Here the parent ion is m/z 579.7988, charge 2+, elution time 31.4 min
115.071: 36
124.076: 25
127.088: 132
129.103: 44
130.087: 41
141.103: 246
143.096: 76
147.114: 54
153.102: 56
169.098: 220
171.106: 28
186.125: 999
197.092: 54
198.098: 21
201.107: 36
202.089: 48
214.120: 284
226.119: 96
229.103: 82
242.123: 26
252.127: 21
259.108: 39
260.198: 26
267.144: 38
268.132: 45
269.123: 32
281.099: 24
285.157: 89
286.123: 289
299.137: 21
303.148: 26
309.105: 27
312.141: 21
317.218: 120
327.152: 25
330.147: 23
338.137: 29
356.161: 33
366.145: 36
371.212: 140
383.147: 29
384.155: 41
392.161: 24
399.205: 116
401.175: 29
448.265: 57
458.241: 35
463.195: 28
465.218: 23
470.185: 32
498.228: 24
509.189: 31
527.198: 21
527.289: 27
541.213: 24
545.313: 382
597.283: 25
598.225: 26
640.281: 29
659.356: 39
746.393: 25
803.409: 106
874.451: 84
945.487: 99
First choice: NVAAGSNPMGIK
Match confidence: 99%
Alternatives: -
Mods: none; Elemental formula: C48H83N15O16S; Precursor mass error: -2.8 ppm; Backbone bonds with an ion: 10 of 11; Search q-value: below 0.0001; Protein: Chaperonin GroEL 2 (groEL2, Q8NM64); Precursor neutral mass: 1157.583 Da
Fragment assignments:
115.071: 36 <?>
124.076: 25 <?>
127.088: 132 <?>
129.103: 44 <y1-H2O>
130.087: 41 <y1-NH3>
141.103: 246 <?>
143.096: 76 <?>
147.114: 54 <y1>
153.102: 56 <?>
169.098: 220 <?>
171.106: 28 <?>
186.125: 999 <a2>
197.092: 54 <b2-NH3>
198.098: 21 <?>
201.107: 36 <int PM-CO>
202.089: 48 <?>
214.120: 284 <b2>
226.119: 96 <?>
229.103: 82 <int PM>
242.123: 26 <?>
252.127: 21 <?>
259.108: 39 <?>
260.198: 26 <y2>
267.144: 38 <b3-H2O>
268.132: 45 <b3-NH3>
269.123: 32 <?>
281.099: 24 <?>
285.157: 89 <b3>
286.123: 289 <int PMG>
299.137: 21 <int SNP>
303.148: 26 <?>
309.105: 27 <?>
312.141: 21 <?>
317.218: 120 <y3>
327.152: 25 <?>
330.147: 23 <?>
338.137: 29 <?>
356.161: 33 <int GSNP>
366.145: 36 <?>
371.212: 140 <?>
383.147: 29 <?>
384.155: 41 <?>
392.161: 24 <?>
399.205: 116 <int PMGI>
401.175: 29 <?>
448.265: 57 <y4>
458.241: 35 <?>
463.195: 28 <?>
465.218: 23 <?>
470.185: 32 <?>
498.228: 24 <?>
509.189: 31 <?>
527.198: 21 <?>
527.289: 27 <?>
541.213: 24 <?>
545.313: 382 <y5>
597.283: 25 <?>
598.225: 26 <?>
640.281: 29 <?>
659.356: 39 <y6>
746.393: 25 <y7>
803.409: 106 <y8>
874.451: 84 <y9>
945.487: 99 <y10>

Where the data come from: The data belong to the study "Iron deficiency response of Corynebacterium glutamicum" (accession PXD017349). organism=Corynebacterium glutamicum ATCC 13032. Experimental condition: strain: ATCC 13032; genotype: wild type; material: cells; medium: glucose minimal medium; time: late exponential phase; treatment: regular iron; dose: 36 µM iron. Protease for the digest: trypsin. Tandem mass spectra were obtained on TripleTOF 6600.